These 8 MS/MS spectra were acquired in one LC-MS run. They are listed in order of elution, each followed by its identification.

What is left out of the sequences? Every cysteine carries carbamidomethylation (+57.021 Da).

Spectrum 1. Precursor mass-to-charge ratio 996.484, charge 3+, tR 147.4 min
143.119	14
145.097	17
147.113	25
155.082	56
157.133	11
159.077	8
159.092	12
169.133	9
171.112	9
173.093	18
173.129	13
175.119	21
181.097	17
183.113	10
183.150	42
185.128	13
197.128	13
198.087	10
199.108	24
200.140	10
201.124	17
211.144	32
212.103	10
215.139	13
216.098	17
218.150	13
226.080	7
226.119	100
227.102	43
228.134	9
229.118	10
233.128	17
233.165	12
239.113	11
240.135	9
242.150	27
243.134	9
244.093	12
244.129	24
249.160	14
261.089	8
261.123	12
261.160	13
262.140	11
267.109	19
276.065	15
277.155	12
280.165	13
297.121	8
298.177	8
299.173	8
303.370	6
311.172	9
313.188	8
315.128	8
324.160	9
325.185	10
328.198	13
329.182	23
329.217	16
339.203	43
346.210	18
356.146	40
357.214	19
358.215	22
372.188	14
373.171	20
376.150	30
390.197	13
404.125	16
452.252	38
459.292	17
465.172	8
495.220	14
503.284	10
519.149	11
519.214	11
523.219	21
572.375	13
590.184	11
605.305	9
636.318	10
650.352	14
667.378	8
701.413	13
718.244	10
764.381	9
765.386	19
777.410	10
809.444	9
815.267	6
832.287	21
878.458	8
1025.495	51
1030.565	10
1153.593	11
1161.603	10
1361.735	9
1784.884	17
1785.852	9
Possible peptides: {"CDQDAQNPLSAGLQGASLMETVELLQAK": 0.99}
Species: Felis catus | Measured neutral mass: 2986.430 Da
Explained peaks:
147.113,y1
329.182,y3-NH3
832.287,b7
346.210,y3
459.292,y4
201.124,y2-NH3
404.125,b3
276.065,b2
572.375,y5
218.150,y2
328.198,y3-H2O
701.413,y6
519.149,b4
590.184,b5
718.244,b6
1030.565,y9
1161.603,y10
200.140,y2-H2O
1361.735,y12
815.267,b7-NH3

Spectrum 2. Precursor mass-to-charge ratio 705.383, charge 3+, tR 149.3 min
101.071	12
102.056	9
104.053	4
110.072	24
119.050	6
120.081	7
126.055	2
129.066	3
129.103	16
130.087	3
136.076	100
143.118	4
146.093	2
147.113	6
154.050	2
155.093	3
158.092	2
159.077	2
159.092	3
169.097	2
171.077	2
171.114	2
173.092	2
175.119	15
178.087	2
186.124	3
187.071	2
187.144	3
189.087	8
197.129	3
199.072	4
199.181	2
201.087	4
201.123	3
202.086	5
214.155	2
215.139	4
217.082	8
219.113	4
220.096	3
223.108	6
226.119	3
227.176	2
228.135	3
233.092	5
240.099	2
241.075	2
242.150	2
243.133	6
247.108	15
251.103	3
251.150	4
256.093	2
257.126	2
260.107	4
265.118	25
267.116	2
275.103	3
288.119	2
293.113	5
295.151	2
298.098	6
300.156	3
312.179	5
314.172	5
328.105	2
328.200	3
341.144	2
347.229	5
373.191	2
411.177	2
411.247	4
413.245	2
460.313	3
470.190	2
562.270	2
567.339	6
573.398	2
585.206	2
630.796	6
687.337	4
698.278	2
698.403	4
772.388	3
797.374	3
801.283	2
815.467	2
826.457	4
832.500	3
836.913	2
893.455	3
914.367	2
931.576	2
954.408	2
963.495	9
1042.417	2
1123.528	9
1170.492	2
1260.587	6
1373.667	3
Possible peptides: {"AGKAPQDEIDSAVQMLLSLK": 0.90}
Species: Felis catus | Measured neutral mass: 2113.127 Da
Explained peaks:
129.103,y1-H2O
101.071,a2
102.056,Imm-E
147.113,y1
347.229,y3
104.053,Imm-M
129.066,b2
130.087,y1-NH3
328.200,b4
460.313,y4
797.374,b8
832.500,y7
931.576,y8
815.467,y7-NH3
573.398,y5

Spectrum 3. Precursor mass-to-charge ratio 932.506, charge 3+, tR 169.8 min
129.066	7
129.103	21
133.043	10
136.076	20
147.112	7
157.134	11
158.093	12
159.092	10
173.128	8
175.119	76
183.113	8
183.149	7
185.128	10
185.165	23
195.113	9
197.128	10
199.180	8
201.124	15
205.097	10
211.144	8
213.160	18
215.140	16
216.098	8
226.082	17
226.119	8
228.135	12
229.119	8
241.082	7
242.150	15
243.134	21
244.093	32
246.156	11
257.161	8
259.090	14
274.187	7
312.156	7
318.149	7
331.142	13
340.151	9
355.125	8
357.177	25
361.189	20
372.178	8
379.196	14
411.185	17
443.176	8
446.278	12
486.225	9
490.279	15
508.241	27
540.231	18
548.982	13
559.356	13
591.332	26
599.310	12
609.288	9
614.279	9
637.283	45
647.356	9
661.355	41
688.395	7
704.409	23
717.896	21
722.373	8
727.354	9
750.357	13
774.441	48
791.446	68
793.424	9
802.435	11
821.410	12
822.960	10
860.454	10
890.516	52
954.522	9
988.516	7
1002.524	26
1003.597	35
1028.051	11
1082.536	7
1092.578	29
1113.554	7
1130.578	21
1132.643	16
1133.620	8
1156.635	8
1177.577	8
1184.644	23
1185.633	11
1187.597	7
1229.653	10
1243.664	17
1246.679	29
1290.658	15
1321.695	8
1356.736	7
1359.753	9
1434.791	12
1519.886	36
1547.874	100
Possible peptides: {"LEDQLQGGQLEEVILQAENELSLAR": 0.90}
Species: Felis catus | Measured neutral mass: 2794.496 Da
Explained peaks:
175.119,y1
1002.524,y9
1130.578,y10
243.134,b2
1243.664,y11
215.140,a2
559.356,y5
158.093,y1-NH3
446.278,y4
599.310,b5
802.435,y7
246.156,y2
486.225,b4
340.151,b3-H2O
727.354,b6
1113.554,y10-NH3
1082.536,b10
1356.736,y12
688.395,y6

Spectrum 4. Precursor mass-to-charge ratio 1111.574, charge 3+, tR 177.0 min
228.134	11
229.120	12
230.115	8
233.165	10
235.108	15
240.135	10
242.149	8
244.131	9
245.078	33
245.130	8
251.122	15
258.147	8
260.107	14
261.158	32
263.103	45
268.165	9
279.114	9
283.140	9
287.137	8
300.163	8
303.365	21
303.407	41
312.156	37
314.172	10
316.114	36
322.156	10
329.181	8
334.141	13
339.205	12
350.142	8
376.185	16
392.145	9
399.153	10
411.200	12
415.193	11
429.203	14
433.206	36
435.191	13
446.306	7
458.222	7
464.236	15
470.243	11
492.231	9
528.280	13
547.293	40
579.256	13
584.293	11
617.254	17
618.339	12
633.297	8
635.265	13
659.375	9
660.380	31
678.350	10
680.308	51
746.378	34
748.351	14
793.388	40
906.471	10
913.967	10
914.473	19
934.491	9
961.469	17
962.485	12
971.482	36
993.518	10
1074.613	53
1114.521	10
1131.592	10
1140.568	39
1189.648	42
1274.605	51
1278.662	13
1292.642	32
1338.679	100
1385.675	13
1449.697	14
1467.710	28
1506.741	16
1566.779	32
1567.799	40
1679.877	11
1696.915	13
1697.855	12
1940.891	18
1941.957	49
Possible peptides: {"KSTMVAQSQIGFIDFIVEPTFSLLTDSTEK": 0.99}
Species: Felis catus | Measured neutral mass: 3331.700 Da
Explained peaks:
1338.679,y12
680.308,y6
1941.957,y17
547.293,b5
793.388,y7
1140.568,y10
971.482,y17²⁺
433.206,internal-GFID
746.378,b7
1566.779,y14
1467.710,y13
914.473,y16²⁺ 13C
961.469,b9
376.185,internal-FID
1506.741,b14
464.236,y4
1449.697,y13-H2O
579.256,y5
1278.662,b12
962.485,y17-H2O²⁺
618.339,b6
1679.877,y15
415.193,internal-AQSQ
993.518,y9
906.471,y8
1131.592,b11
913.967,y16²⁺
659.375,internal-PTFSLL
258.147,y2-H2O
329.181,internal-SQI
Probably co-isolated: TAFDEAIAELDTLNEESYKDSTLIMQLLR, charge 3, m/z 1110.57; its peaks: b6 635.265, y5 660.380, b7 748.351, y10 1189.648

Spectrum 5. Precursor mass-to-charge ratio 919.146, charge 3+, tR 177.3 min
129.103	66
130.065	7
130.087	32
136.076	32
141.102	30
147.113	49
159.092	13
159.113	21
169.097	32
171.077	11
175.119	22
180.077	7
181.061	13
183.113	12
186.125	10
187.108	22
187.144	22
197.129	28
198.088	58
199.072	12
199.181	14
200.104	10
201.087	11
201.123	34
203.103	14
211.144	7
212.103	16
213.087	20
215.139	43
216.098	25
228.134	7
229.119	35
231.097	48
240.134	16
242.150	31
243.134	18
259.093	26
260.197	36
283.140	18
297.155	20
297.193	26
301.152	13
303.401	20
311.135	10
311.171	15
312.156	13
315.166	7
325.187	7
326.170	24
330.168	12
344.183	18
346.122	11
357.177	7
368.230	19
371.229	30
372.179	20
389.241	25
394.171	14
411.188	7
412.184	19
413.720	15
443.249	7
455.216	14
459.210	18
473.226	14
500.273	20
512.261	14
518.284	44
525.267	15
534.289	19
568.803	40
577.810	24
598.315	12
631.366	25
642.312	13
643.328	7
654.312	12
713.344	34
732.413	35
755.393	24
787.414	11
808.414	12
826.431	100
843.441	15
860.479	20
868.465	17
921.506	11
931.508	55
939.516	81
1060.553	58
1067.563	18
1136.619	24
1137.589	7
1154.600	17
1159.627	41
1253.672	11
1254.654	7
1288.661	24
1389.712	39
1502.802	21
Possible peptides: {"APAKTEDLIQSVLTEVEAQTIEELK": 0.99}
Species: Felis catus | Measured neutral mass: 2754.416 Da
Explained peaks:
826.431,b8
939.516,b9
129.103,y1-H2O
198.088,internal-QS-H2O
1060.553,y9
931.508,y8
147.113,y1
231.097,internal-TE
518.284,y4
215.139,internal-LT
1159.627,y10
568.803,b11-H2O²⁺
1389.712,y12
260.197,y2
732.413,y6
229.119,internal-DL
713.344,b7
201.123,internal-DL-CO
169.097,b2
130.087,y1-NH3
242.150,internal-IQ
371.229,y3-H2O
141.102,a2
197.129,internal-LT-H2O
259.093,internal-EE
297.193,internal-PAK
631.366,y5
216.098,internal-QS
389.241,y3
326.170,internal-LTE-H2O
577.810,b11²⁺
1288.661,y11
187.144,internal-LT-CO
187.108,internal-SV
159.113,internal-SV-CO
1502.802,y13
372.179,internal-IEE
297.155,internal-QSV-H2O
500.273,y4-H2O
213.087,internal-TE-H2O
860.479,y7
368.230,b4
534.289,b10²⁺
1067.563,b10
283.140,internal-AQT-H2O
243.134,internal-IE
344.183,internal-LTE
459.210,internal-TEDL
1154.600,b11
240.134,b3
843.441,y7-NH3
413.720,b8²⁺
203.103,internal-TE-CO
473.226,internal-TIEE
642.312,internal-PAKTED
312.156,internal-TEV-H2O
301.152,internal-AQT
330.168,internal-TEV
808.414,b8-H2O
598.315,b6
346.122,internal-TED
1253.672,b12
921.506,b9-H2O
201.087,internal-EA
200.104,internal-AQ
443.249,internal-VLTE
357.177,b7²⁺
315.166,internal-QSV
1137.589,b11-NH3

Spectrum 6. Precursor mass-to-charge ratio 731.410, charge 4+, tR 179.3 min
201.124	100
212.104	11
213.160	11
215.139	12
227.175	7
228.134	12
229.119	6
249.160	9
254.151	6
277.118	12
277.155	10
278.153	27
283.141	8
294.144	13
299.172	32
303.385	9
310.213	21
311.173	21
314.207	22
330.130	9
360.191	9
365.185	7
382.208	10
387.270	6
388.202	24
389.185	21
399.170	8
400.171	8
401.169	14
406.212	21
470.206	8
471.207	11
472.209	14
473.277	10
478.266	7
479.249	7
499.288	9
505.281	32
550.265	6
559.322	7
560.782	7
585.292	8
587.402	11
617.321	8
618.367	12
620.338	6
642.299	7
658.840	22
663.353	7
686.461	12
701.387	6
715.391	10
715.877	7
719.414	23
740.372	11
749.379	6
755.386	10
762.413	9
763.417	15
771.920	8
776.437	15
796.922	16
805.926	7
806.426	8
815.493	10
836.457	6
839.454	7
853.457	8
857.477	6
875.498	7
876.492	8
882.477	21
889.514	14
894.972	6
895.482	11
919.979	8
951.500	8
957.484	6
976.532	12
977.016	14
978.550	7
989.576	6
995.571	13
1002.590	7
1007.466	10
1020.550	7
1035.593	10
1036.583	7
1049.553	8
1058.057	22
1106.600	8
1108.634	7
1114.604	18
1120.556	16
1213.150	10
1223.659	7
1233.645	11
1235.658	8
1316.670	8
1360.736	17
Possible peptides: {"TVIANPVLYLNNHIHDILYTIVQMK": 0.99}
Species: Felis catus | Measured neutral mass: 2921.611 Da
Explained peaks:
201.124,b2
505.281,y4
299.172,internal-IAN
278.153,y2
388.202,y3-H2O
719.414,y6
314.207,b3
1058.057,y17²⁺
406.212,y3
311.173,internal-NPV
882.477,y7
389.185,y3-NH3
310.213,internal-PVL
1114.604,y18²⁺
1360.736,y11
796.922,y13-H2O²⁺
776.437,y19³⁺
995.571,y8
618.367,y5
976.532,y16²⁺
473.277,internal-PVLY
382.208,internal-ANPV
499.288,b5
1049.553,y17-NH3²⁺
806.426,y13²⁺ 13C
919.979,y15²⁺
283.141,internal-ANP
978.550,y8-NH3
1108.634,y9
805.926,y13²⁺
1223.659,y10

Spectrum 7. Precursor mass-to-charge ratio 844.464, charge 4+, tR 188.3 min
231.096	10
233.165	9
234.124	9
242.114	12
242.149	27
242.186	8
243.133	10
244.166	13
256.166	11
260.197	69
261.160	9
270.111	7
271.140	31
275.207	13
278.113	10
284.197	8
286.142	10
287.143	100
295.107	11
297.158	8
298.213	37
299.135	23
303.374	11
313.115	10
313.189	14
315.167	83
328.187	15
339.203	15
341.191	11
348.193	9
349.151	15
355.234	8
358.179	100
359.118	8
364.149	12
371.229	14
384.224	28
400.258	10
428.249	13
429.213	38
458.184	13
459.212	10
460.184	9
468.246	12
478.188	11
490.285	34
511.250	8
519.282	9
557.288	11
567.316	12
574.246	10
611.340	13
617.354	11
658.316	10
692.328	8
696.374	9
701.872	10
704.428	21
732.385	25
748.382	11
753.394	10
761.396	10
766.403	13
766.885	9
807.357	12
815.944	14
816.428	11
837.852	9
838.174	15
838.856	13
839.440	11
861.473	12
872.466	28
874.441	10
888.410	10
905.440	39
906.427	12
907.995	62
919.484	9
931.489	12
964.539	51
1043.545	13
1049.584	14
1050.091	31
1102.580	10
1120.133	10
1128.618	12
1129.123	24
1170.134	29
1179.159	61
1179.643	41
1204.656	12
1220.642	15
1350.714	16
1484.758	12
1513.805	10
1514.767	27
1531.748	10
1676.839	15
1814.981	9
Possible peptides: {"SLNIESNFITGTGILALVEALRENDTLTEIK": 0.99}
Species: Felis catus | Measured neutral mass: 3373.827 Da
Explained peaks:
315.167,b3
260.197,y2
907.995,y16²⁺
1179.159,y22²⁺
964.539,y17²⁺
905.440,b8
298.213,internal-ILA
490.285,y4
1050.091,y19²⁺ 13C
1170.134,y22-H2O²⁺
872.466,y15²⁺
1514.767,y13-NH3
1129.123,y21²⁺ 13C
704.428,y6
349.151,internal-SNF
1049.584,y19²⁺
815.944,y14²⁺
371.229,y3-H2O
766.403,y13²⁺
428.249,b4
1484.758,b28-H2O²⁺
1128.618,y21²⁺
557.288,b5
1513.805,y13-H2O
888.410,b8-NH3
701.872,y12²⁺
400.258,a4
1120.133,y21-NH3²⁺
1814.981,y16
297.158,b3-H2O
284.197,internal-GIL
242.186,y2-H2O
359.118,internal-END
355.234,internal-GILA

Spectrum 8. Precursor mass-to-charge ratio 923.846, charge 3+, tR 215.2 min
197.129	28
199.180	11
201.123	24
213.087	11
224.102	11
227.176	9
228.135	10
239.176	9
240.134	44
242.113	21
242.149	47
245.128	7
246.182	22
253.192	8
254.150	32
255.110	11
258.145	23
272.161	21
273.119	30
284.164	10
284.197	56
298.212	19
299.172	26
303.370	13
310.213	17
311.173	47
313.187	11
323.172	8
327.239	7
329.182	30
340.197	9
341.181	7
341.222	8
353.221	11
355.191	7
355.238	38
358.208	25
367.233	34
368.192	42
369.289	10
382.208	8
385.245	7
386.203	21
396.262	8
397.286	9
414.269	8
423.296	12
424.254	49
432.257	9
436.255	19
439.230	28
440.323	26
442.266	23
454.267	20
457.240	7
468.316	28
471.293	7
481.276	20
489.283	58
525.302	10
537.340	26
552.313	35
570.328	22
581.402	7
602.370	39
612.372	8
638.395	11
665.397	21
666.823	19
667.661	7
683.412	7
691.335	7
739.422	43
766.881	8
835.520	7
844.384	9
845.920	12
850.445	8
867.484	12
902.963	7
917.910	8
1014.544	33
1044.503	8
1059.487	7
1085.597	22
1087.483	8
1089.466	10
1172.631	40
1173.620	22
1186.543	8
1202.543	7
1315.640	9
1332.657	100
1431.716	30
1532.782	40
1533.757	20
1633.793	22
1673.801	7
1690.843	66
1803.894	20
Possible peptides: {"GAIGSIALLGLLGTTVCSAFQHLGWVK": 0.99}
Species: Felis catus | Measured neutral mass: 2768.516 Da
Explained peaks:
1332.657,y11
1690.843,y15
489.283,y4
284.197,internal-LLG
242.149,b3
240.134,internal-IGS-H2O
739.422,y6
368.192,b5-H2O
1172.631,y10
1532.782,y13
602.370,y5
552.313,b7-H2O
1014.544,y8
254.150,internal-SIA-H2O
1431.716,y12
329.182,internal-AIGS
299.172,b4
358.208,a5
201.123,internal-SI
258.145,internal-IGS
1633.793,y14
246.182,y2
1085.597,y9
570.328,b7
665.397,b8-H2O
272.161,internal-SIA
386.203,b5
481.276,b6-H2O
1803.894,y16
666.823,y11²⁺
298.212,internal-IAL
867.484,y7
845.920,y15²⁺
199.180,internal-LL-CO
1315.640,y11-NH3
227.176,internal-LL
432.257,y3
850.445,y7-NH3
766.881,y13²⁺
1673.801,y15-NH3
835.520,b10-H2O
683.412,b8
385.245,internal-SIAL

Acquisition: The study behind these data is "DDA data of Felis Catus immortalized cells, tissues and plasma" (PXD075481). Organism of origin: Felis catus. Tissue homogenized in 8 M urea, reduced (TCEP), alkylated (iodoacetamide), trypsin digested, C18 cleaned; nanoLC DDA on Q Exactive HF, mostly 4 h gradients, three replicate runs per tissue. The sample: material: brain tissue; health: healthy. Digested with trypsin. Instrument: Q Exactive HF; fragmentation: HCD.